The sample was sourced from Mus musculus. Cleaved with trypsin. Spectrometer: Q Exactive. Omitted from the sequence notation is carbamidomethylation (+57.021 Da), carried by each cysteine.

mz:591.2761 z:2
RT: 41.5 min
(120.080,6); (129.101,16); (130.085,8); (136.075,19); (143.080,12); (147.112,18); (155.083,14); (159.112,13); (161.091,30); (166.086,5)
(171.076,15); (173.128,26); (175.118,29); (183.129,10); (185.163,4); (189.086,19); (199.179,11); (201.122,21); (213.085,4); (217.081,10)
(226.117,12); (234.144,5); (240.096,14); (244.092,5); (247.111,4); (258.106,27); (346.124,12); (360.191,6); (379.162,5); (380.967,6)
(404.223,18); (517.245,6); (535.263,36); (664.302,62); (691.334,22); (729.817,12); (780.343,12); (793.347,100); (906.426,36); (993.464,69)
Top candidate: TSSLEEMTQR, probability 99%
Modified residues: none; Monoisotopic mass: 1180.5394 Da; From protein: Microtubule-actin cross-linking factor 1, isoforms 1/2/3/4 (Macf1, Q9QXZ0); Position in protein: 4966-4975; Taxon: Mus musculus; Observed mass: 1180.538 Da; Order not fixed by the main ion series: T1-S2, T8-Q9
Explained peaks: 175.118: y1 +R; 404.223: y3 +TQ; 535.263: y4 +M; 664.302: y5 +E; 793.347: y6 +E; 906.426: y7 +L; 993.464: y8 +S; 189.086: b2 +TS; 171.076: b2-H2O; 258.106: b3-H2O; 161.091: a2; 173.128: internal SL-CO; 201.122: internal SL